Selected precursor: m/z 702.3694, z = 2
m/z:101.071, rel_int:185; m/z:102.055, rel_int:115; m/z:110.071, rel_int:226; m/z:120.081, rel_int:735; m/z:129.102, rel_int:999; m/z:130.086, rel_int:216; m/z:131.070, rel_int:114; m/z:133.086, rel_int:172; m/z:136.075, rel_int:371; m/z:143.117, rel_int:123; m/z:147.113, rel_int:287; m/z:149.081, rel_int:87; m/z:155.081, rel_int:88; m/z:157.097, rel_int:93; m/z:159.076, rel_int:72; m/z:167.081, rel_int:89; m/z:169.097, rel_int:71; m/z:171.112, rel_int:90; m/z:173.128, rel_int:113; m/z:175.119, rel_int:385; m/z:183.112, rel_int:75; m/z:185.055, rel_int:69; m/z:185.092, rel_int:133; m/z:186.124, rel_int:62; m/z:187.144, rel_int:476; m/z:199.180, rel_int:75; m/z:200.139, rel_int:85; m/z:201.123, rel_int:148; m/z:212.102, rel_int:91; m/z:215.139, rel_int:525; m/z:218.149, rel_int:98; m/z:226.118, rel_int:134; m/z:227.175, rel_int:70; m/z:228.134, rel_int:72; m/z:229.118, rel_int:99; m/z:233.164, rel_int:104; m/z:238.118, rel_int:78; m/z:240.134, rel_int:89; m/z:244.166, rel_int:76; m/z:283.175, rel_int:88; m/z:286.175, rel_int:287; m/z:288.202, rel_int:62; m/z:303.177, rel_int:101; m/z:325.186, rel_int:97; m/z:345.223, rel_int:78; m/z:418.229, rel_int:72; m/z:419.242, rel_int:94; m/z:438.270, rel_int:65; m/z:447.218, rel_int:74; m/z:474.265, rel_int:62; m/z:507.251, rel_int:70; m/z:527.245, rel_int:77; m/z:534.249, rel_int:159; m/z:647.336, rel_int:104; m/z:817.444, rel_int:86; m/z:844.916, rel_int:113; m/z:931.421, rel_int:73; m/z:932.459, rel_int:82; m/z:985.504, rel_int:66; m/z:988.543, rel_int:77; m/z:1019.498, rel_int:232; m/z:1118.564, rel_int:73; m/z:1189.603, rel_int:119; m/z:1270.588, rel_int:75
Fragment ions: 147.11 -> y1 +K, 447.22 -> y4 +GNE, 534.25 -> y5 +S, 647.34 -> y6 +L, 817.44 -> y8 +GL, 932.46 -> y9 +D, 1019.50 -> y10 +S, 1118.56 -> y11 +V, 1189.60 -> y12 +A, 215.14 -> b2 +TL, 286.18 -> b3 +A, 129.10 -> y1-H2O, 130.09 -> y1-NH3, 187.14 -> a2, 102.06 -> imm. E
Peptide candidates:
  TLAVSDGLLSGNEK (prob. 0.99)
Molecular formula: C59H102N16O23
Monoisotopic mass: 1402.7304 Da
Precursor mass error: -4.4 ppm
Bond coverage: 9 of 13
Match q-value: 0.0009
Organism: Mus musculus
Termini: one end was not made by the enzyme
Order taken from the database: T1-L2, G7-L8, G11-E13

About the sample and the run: Sample species: Mus musculus. The sample: strain: Fh1-/- clone 1 cell line; material: cells; genotype: Fh1 knockout; time: 48 hours culture; extract: RIME immunoprecipitation, on-bead tryptic digest. Enzymatic digestion was performed using trypsin. The mass spectrometer used was Q Exactive HF, with HCD as the fragmentation method.